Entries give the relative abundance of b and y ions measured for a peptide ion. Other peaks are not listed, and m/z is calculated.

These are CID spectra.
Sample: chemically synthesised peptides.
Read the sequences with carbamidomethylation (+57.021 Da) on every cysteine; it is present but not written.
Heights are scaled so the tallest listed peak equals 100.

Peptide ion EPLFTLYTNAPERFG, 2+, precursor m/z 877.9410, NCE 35
pico m/z 379.209, int. 5 <y3>; pico m/z 487.255, int. 2 <b4>; pico m/z 508.251, int. 2 <y4>; pico m/z 588.303, int. 3 <b5>; pico m/z 605.304, int. 100 <y5>
pico m/z 676.341, int. 29 <y6>; pico m/z 701.387, int. 6 <b6>; pico m/z 708.351, int. 7 <y12++>; pico m/z 764.893, int. 3 <y13++>; pico m/z 766.891, int. 7 <b13++>
pico m/z 790.384, int. 20 <y7>; pico m/z 813.420, int. 4 <y14++>; pico m/z 840.425, int. 17 <b14++>; pico m/z 864.450, int. 6 <b7>; pico m/z 891.432, int. 45 <y8>
pico m/z 965.498, int. 2 <b8>; pico m/z 1054.495, int. 59 <y9>; pico m/z 1079.541, int. 4 <b9>; pico m/z 1150.578, int. 15 <b10>; pico m/z 1167.579, int. 23 <y10>
pico m/z 1247.631, int. 1 <b11>; pico m/z 1268.627, int. 24 <y11>; pico m/z 1376.673, int. 2 <b12>; pico m/z 1415.695, int. 4 <y12>

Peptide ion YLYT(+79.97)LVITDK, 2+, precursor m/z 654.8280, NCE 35
pico m/z 262.140, int. 15 <y2>; pico m/z 277.155, int. 40 <b2>; pico m/z 288.174, int. 9 <y5++>; pico m/z 344.716, int. 2 <y6++>; pico m/z 363.187, int. 63 <y3>
pico m/z 435.223, int. 3 <y7++>; pico m/z 440.218, int. 11 <b3>; pico m/z 476.271, int. 98 <y4>; pico m/z 516.754, int. 24 <y8++>; pico m/z 573.296, int. 22 <y9++>
pico m/z 575.340, int. 78 <y5>; pico m/z 621.232, int. 11 <b4>; pico m/z 688.424, int. 26 <y6>; pico m/z 734.316, int. 13 <b5>; pico m/z 833.384, int. 23 <b6>
pico m/z 869.438, int. 21 <y7>; pico m/z 946.469, int. 13 <b7>; pico m/z 1032.501, int. 100 <y8>; pico m/z 1047.516, int. 7 <b8>; pico m/z 1145.585, int. 5 <y9>
pico m/z 1162.543, int. 6 <b9>

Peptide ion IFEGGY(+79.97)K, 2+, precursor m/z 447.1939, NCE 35
pico m/z 261.160, int. 49 <b2>; pico m/z 390.142, int. 20 <y2>; pico m/z 504.185, int. 35 <y4>; pico m/z 633.228, int. 100 <y5>; pico m/z 780.296, int. 15 <y6>

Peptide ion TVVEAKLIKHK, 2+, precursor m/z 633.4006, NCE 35
pico m/z 201.123, int. 29 <b2>; pico m/z 284.172, int. 29 <y2>; pico m/z 300.192, int. 21 <b3>; pico m/z 412.267, int. 21 <y3>; pico m/z 419.287, int. 14 <y7++>
pico m/z 429.234, int. 14 <b4>; pico m/z 483.808, int. 14 <y8++>; pico m/z 500.271, int. 29 <b5>; pico m/z 525.351, int. 36 <y4>; pico m/z 533.343, int. 100 <y9++>
pico m/z 560.348, int. 21 <b10++>; pico m/z 582.877, int. 14 <y10++>; pico m/z 741.451, int. 36 <b7>; pico m/z 766.530, int. 14 <y6>; pico m/z 837.567, int. 29 <y7>
pico m/z 854.535, int. 79 <b8>; pico m/z 966.609, int. 29 <y8>; pico m/z 982.630, int. 43 <b9>; pico m/z 1065.678, int. 21 <y9>; pico m/z 1119.688, int. 21 <b10>

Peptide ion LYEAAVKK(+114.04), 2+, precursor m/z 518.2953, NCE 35
pico m/z 261.156, int. 20 <y1>; pico m/z 277.155, int. 49 <b2>; pico m/z 380.222, int. 5 <y6++>; pico m/z 388.221, int. 4 <b7++>; pico m/z 389.251, int. 28 <y2>
pico m/z 406.197, int. 24 <b3>; pico m/z 461.753, int. 56 <y7++>; pico m/z 477.234, int. 23 <b4>; pico m/z 488.319, int. 50 <y3>; pico m/z 548.271, int. 19 <b5>
pico m/z 559.356, int. 43 <y4>; pico m/z 630.393, int. 58 <y5>; pico m/z 647.340, int. 23 <b6>; pico m/z 759.436, int. 100 <y6>; pico m/z 775.435, int. 6 <b7>
pico m/z 922.499, int. 4 <y7>

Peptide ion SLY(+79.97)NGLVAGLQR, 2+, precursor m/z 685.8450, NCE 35
pico m/z 303.178, int. 10 <y2>; pico m/z 416.262, int. 7 <y3>; pico m/z 444.153, int. 13 <b3>; pico m/z 473.283, int. 57 <y4>; pico m/z 544.320, int. 100 <y5>
pico m/z 558.196, int. 10 <b4>; pico m/z 585.787, int. 18 <y10++>; pico m/z 615.217, int. 5 <b5>; pico m/z 642.329, int. 2 <y11++>; pico m/z 643.389, int. 57 <y6>
pico m/z 728.302, int. 16 <b6>; pico m/z 756.473, int. 8 <y7>; pico m/z 813.494, int. 19 <y8>; pico m/z 827.370, int. 36 <b7>; pico m/z 898.407, int. 22 <b8>
pico m/z 927.537, int. 21 <y9>; pico m/z 955.428, int. 3 <b9>; pico m/z 1068.513, int. 8 <b10>; pico m/z 1170.567, int. 13 <y10>; pico m/z 1196.571, int. 7 <b11>

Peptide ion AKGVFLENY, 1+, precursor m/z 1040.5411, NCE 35
pico m/z 296.124, int. 1 <y2>; pico m/z 356.229, int. 4 <b4>; pico m/z 425.167, int. 6 <y3>; pico m/z 503.298, int. 26 <b5>; pico m/z 538.251, int. 5 <y4>
pico m/z 616.382, int. 62 <b6>; pico m/z 685.319, int. 21 <y5>; pico m/z 745.424, int. 99 <b7>; pico m/z 784.388, int. 4 <y6>; pico m/z 841.409, int. 22 <y7>
pico m/z 859.467, int. 100 <b8>; pico m/z 969.504, int. 7 <y8>

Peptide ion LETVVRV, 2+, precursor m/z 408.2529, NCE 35
pico m/z 243.134, int. 55 <b2>; pico m/z 274.187, int. 5 <y2>; pico m/z 344.182, int. 7 <b3>; pico m/z 349.713, int. 23 <b6++>; pico m/z 373.256, int. 11 <y3>
pico m/z 443.250, int. 5 <b4>; pico m/z 472.324, int. 11 <y4>; pico m/z 573.372, int. 100 <y5>; pico m/z 698.420, int. 5 <b6>; pico m/z 702.414, int. 5 <y6>

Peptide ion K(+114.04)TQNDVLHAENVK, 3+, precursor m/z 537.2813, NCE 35
pico m/z 246.181, int. 3 <y2>; pico m/z 280.656, int. 1 <y5++>; pico m/z 344.193, int. 13 <b2>; pico m/z 349.185, int. 70 <y6++>; pico m/z 351.164, int. 5 <b5++>
pico m/z 360.224, int. 9 <y3>; pico m/z 400.698, int. 3 <b6++>; pico m/z 405.727, int. 31 <y7++>; pico m/z 455.261, int. 100 <y8++>; pico m/z 457.241, int. 4 <b7++>
pico m/z 472.251, int. 8 <b3>; pico m/z 489.267, int. 15 <y4>; pico m/z 512.775, int. 43 <y9++>; pico m/z 525.770, int. 80 <b8++>; pico m/z 560.304, int. 58 <y5>
pico m/z 561.289, int. 20 <b9++>; pico m/z 569.796, int. 23 <y10++>; pico m/z 586.294, int. 3 <b4>; pico m/z 625.810, int. 35 <b10++>; pico m/z 633.826, int. 56 <y11++>
pico m/z 682.831, int. 28 <b11++>; pico m/z 684.349, int. 61 <y12++>; pico m/z 697.363, int. 70 <y6>; pico m/z 701.321, int. 45 <b5>; pico m/z 732.365, int. 45 <b12++>
pico m/z 800.390, int. 28 <b6>; pico m/z 810.447, int. 21 <y7>; pico m/z 909.515, int. 3 <y8>; pico m/z 913.474, int. 17 <b7>